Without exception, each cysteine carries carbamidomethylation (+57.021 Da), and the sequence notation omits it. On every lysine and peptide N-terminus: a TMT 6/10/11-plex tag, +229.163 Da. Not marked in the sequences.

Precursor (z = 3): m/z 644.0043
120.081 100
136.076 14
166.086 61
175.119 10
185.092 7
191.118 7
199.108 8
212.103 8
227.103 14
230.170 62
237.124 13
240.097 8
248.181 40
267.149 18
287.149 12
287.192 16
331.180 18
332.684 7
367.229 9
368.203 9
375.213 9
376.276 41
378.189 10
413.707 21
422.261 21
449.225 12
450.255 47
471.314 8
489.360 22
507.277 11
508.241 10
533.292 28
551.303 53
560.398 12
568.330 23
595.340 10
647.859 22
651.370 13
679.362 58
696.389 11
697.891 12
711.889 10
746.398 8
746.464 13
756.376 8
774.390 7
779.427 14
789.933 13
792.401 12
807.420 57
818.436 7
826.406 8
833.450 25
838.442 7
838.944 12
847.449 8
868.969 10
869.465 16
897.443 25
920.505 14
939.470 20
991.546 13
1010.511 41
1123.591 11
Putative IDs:
1) GYTQQLAFRQPSSAF - 99%
PTMs: only the fixed ones; Theoretical neutral mass: 1928.9948 Da; Precursor error: -1.9 ppm; Matched intensity: 61%; Backbone bonds with an ion: 12 of 14
Fragment ions:
120.081 imm. F
136.076 imm. Y
166.086 y1
185.092 int. PS
230.170 tag ion
237.124 y2
287.192 b1
375.213 int. AFR
422.261 a2
450.255 b2
508.241 y5
533.292 b3-H2O
551.303 b3
647.859 b9^2+
651.370 a4
679.362 b4
711.889 b10^2+
774.390 y7-H2O
779.427 a5
792.401 y7
807.420 b5
838.442 b13-H2O^2+
838.944 b13-H2O^2+ isotope
847.449 b13^2+
920.505 b6
939.470 y8
991.546 b7
1010.511 y9
1123.591 y10

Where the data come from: Origin (species): Homo sapiens. Sample conditions: material: lung tissue; clinical group: never-smoker lung adenocarcinoma without EGFR or ALK alteration; extract: tryptic peptides, high-pH reversed-phase fraction, global proteome; fraction: 3. Proteins were proteolysed with trypsin. MS2 spectra: HCD, acquired on Q Exactive.